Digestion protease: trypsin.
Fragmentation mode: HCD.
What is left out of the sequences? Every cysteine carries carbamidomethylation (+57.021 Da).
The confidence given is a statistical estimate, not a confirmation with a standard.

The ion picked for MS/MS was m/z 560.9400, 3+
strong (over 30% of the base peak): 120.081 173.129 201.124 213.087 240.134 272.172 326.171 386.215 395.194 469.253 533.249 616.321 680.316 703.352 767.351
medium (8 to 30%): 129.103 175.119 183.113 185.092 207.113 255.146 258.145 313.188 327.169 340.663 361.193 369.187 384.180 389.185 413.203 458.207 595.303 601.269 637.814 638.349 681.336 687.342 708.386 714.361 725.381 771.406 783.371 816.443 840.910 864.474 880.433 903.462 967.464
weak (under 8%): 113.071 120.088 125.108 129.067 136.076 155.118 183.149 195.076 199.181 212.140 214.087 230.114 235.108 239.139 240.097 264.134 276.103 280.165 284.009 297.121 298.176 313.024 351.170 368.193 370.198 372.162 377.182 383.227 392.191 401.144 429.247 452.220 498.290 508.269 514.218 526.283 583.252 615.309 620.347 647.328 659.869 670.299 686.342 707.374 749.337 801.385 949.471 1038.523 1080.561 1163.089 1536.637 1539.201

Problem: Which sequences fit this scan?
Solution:
* LSGMPDLSLSFM[Oxidation]NPR | very high, 99%

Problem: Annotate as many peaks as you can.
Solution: {"F immonium": 120.081, "a2+": 173.129, "y1+": 175.119, "b2-H2O+": 183.113, "internal-PD-CO": 185.092, "b2+": 201.124, "internal-SF-CO": 207.113, "internal-PD": 213.087, "internal-SF": 235.108, "b3-H2O+": 240.134, "y2-NH3+": 255.146, "b3+": 258.145, "y2+": 272.172, "internal-SGM": 276.103, "internal-PDL": 326.171, "y5++": 340.663, "a4+": 361.193, "y3-NH3+": 369.187, "y6++": 384.180, "y3+": 386.215, "b4+": 389.185, "internal-PDLS": 413.203, "y4-CH4SO+": 469.253, "internal-PDLSL": 526.283, "y4+": 533.249, "b6-H2O+": 583.252, "b6+": 601.269, "y5-CH4SO+": 616.321, "y11-H2O++": 637.814, "y5+": 680.316, "y6-CH4SO+": 703.352, "y6-H2O+": 749.337, "y6+": 767.351, "b8-H2O+": 783.371, "b8+": 801.385, "precursor++": 840.910, "y7+": 880.433, "y8+": 967.464, "y9+": 1080.561}